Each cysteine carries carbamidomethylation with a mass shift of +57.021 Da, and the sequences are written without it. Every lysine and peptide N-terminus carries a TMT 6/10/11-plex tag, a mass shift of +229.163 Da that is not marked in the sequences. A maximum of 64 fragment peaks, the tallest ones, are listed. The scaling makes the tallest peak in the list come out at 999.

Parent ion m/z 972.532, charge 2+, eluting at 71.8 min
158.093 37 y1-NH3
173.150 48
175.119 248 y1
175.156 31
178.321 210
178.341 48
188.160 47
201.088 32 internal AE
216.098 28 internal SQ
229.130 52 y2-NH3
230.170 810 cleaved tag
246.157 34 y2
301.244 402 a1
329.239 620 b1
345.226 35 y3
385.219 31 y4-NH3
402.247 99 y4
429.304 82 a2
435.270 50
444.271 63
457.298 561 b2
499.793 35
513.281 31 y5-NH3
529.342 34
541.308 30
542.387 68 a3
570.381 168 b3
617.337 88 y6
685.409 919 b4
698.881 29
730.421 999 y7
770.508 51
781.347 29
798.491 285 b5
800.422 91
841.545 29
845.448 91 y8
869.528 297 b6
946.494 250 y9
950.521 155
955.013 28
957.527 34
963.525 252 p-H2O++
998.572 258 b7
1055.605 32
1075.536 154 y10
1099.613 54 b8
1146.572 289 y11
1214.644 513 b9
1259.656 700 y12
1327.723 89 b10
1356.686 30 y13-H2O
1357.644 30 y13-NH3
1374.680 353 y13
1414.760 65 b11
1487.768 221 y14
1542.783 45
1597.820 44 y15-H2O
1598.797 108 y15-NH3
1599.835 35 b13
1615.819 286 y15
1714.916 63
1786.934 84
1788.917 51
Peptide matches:
#1 VQLDLAETDLSQGVAR, probability 99%
Modifications: only the fixed ones | Formula: C80[13C]4H143N22[15N]O29 | Backbone bonds with an ion: 15 of 15 | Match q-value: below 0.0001 | Measured neutral mass: 1943.049 Da | Order not shown by the fragments: none

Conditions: Taxon: Homo sapiens. Conditions of this sample: material: cultured cells. Protease: trypsin. Which instrument and fragmentation? Orbitrap Fusion Lumos and HCD.